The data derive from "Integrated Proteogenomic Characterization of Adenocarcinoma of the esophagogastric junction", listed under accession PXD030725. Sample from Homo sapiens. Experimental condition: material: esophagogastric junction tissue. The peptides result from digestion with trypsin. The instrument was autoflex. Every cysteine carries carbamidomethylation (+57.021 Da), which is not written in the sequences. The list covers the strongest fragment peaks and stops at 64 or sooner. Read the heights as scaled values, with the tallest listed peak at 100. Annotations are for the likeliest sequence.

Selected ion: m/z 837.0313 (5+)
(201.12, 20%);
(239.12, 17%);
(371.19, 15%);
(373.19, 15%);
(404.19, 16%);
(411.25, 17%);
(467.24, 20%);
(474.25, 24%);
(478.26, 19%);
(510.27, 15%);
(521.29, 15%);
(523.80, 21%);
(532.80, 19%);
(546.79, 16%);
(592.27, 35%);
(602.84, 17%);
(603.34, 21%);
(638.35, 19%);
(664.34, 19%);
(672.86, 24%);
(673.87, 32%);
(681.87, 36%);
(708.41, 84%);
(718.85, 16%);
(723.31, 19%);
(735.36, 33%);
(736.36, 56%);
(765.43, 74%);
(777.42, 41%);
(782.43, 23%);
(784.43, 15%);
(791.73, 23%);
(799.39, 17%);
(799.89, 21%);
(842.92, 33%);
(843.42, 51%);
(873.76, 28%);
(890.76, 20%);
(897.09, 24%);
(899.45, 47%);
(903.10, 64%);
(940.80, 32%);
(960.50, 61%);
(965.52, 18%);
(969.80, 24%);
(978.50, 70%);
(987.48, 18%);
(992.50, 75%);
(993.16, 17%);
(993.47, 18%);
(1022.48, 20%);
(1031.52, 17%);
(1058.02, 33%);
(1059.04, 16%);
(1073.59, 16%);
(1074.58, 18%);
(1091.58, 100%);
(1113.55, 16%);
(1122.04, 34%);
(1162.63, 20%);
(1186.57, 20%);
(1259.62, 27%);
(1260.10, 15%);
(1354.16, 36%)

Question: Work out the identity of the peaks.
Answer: 411.25 -> y3 +VHR | 708.41 -> y6 +PSI | 765.43 -> y7 +G | 965.52 -> y9 +EA | 735.36 -> y13++ | 799.39 -> y14++ +K | 842.92 -> y15++ +S | 899.45 -> y16++ +I | 992.50 -> y17++ +W | 1058.02 -> y18++ +M | 1122.04 -> y19++ +Q | 1259.62 -> y21++ +FQ | 873.76 -> y22+++ +T | 993.16 -> y26+++ | 478.26 -> b4 | 664.34 -> b5 +W | 777.42 -> b6 +I | 978.50 -> b9 +GGS | 1091.58 -> b10 +I | 602.84 -> b11++ +L | 638.35 -> b12++ +A | 681.87 -> b13++ +S | 474.25 -> y9-H2O++ | 1113.55 -> y19-NH3++ | 960.50 -> b9-H2O | 1073.59 -> b10-H2O | 1074.58 -> b10-NH3 | 672.86 -> b13-H2O++ | 201.12 -> int(SI) | 373.19 -> int(SVW) | 404.19 -> int(FQQ) | 799.89 -> y14++ M+1 | 843.42 -> y15++ M+1

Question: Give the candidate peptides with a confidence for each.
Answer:
  KYSVWIGGSILASLSTFQQMWISKPEYDEAGPSIVHR [very high, 99%]

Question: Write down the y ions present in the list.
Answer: y3, y6, y7, y9, y13, y14, y15, y16, y17, y18, y19, y21, y22 and y26.

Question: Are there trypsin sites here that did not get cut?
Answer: 1 in total, after K1.

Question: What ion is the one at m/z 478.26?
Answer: m/z 478.26: b4, the first 4 residues (KYSV), charge 1+.